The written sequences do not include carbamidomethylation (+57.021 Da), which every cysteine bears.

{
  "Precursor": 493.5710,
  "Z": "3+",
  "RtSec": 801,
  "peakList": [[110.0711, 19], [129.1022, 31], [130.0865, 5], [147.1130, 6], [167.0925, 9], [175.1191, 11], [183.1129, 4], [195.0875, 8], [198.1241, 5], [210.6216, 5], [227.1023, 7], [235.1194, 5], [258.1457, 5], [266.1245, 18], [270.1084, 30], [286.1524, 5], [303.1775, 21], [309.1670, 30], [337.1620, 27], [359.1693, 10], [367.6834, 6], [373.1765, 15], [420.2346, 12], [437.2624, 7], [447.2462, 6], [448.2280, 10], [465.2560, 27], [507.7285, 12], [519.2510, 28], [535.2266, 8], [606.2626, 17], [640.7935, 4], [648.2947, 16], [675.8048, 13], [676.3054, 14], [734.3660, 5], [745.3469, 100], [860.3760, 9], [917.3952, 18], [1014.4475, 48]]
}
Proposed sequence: KAAGHPGDPESQ(+0.98)QR (prob. 0.98)
PTMs: deamidation on Q12
Formula: C60H95N21O23
Monoisotopic mass: 1477.6910 Da
Error: +0.1 ppm
Share of listed intensity explained: 79%
Cleavages seen: 9 of 13
From protein: Talin-1 (TLN1, Q9Y490)
Organism: Homo sapiens
Observed mass: 1477.691 Da
Marked peaks: 175.1191 is y1, 303.1775 is y2, 519.2510 is y4, 648.2947 is y5, 745.3469 is y6, 373.1765 is y6 2+, 860.3760 is y7, 917.3952 is y8, 1014.4475 is y9, 507.7285 is y9 2+, 675.8048 is y13 2+, 465.2560 is b5, 367.6834 is b8 2+, 286.1524 is y2-NH3, 183.1129 is b2-NH3, 447.2462 is b5-H2O, 448.2280 is b5-NH3, 359.1693 is b8-NH3 2+, 437.2624 is a5, 167.0925 is internal GH-CO, 195.0875 is internal GH, 227.1023 is internal PE, 235.1194 is internal HP, 266.1245 is internal AGH, 270.1084 is internal PGD, 337.1620 is internal AAGH, 110.0711 is immonium H, 676.3054 is y13 2+ iso1

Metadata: organism=Homo sapiens. Conditions of this sample: clinical group: histologically normal; time: adult; material: platelets; extract: SDS-PAGE gel protein fractionation; method: gel fractionation, LTQ Orbitrap Elite; fraction: 02. Proteolysis was carried out with trypsin. Fragmentation mode: HCD.